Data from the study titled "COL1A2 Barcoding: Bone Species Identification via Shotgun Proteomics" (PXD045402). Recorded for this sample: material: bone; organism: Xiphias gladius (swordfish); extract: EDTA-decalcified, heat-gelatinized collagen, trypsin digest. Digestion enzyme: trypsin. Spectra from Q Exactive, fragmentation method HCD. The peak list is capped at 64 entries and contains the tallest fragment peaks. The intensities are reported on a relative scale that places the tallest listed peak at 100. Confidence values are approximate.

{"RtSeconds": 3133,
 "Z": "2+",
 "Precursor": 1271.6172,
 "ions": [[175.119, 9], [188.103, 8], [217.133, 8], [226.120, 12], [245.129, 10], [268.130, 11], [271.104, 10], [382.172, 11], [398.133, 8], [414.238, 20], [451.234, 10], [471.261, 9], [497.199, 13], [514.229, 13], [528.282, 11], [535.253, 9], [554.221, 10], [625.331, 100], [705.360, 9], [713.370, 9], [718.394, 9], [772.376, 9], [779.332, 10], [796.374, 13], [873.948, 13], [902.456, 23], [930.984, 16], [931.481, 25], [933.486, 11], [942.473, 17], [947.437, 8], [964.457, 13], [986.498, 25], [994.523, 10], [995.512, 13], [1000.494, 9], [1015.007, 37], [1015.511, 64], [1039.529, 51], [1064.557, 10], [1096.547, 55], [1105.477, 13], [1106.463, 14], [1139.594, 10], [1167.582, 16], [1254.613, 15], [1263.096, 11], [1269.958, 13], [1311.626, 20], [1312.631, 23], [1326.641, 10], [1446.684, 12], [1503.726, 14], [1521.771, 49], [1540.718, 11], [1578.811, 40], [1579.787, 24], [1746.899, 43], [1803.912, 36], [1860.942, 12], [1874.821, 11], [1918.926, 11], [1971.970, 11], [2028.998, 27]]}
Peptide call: no peptide assigned